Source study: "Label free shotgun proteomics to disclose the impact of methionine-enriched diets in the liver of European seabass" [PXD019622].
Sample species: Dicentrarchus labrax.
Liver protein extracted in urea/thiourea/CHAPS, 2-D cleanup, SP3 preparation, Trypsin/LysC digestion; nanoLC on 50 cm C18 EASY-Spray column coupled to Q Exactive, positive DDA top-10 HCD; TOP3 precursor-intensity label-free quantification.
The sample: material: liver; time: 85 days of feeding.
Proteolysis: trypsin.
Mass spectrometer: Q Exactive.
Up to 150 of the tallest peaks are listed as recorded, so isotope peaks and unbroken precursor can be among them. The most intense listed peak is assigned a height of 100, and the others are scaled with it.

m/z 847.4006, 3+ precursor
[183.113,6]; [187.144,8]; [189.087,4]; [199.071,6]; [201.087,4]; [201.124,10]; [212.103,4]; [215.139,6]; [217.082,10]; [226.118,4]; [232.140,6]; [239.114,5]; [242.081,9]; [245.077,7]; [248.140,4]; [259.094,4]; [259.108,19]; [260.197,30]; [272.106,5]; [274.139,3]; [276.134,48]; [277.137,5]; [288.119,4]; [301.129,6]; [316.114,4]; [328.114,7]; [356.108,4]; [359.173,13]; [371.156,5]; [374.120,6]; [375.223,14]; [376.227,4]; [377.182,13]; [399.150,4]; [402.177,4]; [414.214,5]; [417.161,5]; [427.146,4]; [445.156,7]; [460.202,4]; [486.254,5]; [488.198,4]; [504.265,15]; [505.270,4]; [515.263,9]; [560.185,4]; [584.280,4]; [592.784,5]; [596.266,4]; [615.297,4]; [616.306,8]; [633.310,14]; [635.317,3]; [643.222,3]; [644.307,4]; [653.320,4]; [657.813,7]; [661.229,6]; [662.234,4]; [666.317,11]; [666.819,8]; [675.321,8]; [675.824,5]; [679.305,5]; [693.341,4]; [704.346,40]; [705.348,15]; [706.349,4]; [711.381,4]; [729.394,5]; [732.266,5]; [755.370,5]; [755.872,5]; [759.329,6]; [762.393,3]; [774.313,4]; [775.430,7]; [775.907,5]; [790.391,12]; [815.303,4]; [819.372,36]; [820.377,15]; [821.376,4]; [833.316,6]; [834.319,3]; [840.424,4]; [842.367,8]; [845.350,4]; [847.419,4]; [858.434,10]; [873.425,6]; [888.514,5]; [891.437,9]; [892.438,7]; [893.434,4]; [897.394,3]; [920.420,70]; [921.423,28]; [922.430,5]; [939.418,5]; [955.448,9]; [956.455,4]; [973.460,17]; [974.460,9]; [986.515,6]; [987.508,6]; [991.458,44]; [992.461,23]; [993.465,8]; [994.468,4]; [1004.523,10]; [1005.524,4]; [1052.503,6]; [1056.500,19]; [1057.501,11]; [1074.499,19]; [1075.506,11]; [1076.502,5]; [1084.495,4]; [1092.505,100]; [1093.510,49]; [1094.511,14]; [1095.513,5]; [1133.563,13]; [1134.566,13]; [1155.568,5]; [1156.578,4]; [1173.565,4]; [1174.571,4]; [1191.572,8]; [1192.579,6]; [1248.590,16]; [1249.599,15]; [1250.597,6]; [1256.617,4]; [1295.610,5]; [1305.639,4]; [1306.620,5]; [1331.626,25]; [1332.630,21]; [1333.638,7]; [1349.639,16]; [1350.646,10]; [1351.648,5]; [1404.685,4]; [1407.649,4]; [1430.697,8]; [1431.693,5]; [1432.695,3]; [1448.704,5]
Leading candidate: FQTIYHTLEDTVTATDAEEDLK
Probability correct: 90%
Theoretical neutral mass: 2539.1966 Da; Precursor error: -6.5 ppm; Share of listed intensity explained: 77%; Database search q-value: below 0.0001; Protein match: Protein kinase C and casein kinase substrate in neurons 2 (pacsin2, A0A8C4ISG3); Position in protein: 262-283; Organism: Dicentrarchus labrax; Order not fixed by the main ion series: F1-Q2, I4-H6, L21-K22
What each peak is: 1092.505 y10, 920.420 y8, 1093.510 y10+i, 276.134 b2, 991.458 y9, 704.346 y6, 819.372 y7, 260.197 y2, 921.423 y8+i, 1331.626 b11-18, 992.461 y9+i, 1332.630 b11-18+i, 1074.499 y10-18, 259.108 b2-17, 1248.590 b10, 1349.639 b11, 705.348 y6+i, 1249.599 b10+i, 504.265 y4, 820.377 y7+i, 633.310 y5, 1094.511 y10+2i, 375.223 y3, 1133.563 b9, 377.182 b3, 359.173 b3-18, 1134.566 b9+i, 790.391 b6, 666.317 b11-18(2+), 1075.506 y10-18+i, 217.082 internal-DT, 1004.523 b8, 201.124 internal-TV, 1350.646 b11+i, 515.263 internal-TIYH, 891.437 b7, 187.144 internal-TI-28, 1191.572 y11, 1430.697 b12-18, 666.819 b11-18(2+)+i, 675.321 b11(2+), 993.465 y9+2i, 1333.638 b11-18+2i, 445.156 internal-DAEE, 245.077 internal-ED, 892.438 b7+i, 301.129 internal-YH, 1192.579 y11+i, 215.139 internal-TI, 374.120 internal-EED, 986.515 b8-18, 183.113 internal-TV-18, 1250.597 b10+2i, 873.425 b7-18, 199.071 internal-DT-18, 922.430 y8+2i, 277.137 b2+i, 1448.704 b12, 1351.648 b11+2i, 1095.513 y10+3i, 1431.693 b12-18+i, 675.824 b11(2+)+i, 486.254 y4-18, 417.161 internal-TDAE, 1076.502 y10-18+2i, 414.214 internal-IYH, 239.114 internal-HT, 1174.571 y11-18+i, 288.119 internal-ATD, 201.087 internal-AE, 402.177 internal-YHT, 994.468 y9+3i, 356.108 internal-EED-18, 316.114 internal-DAE, 615.297 y5-18, 706.349 y6+2i, 1173.565 y11-18, 1407.649 y13, 1005.524 b8+i, 893.434 b7+2i, 505.270 y4+i, 189.087 internal-DT-28, 259.094 internal-EE, 376.227 y3+i, 248.140 a2, 821.376 y7+2i, 762.393 a6, 274.139 internal-TAT, 635.317 b5-18, 1432.695 b12-18+2i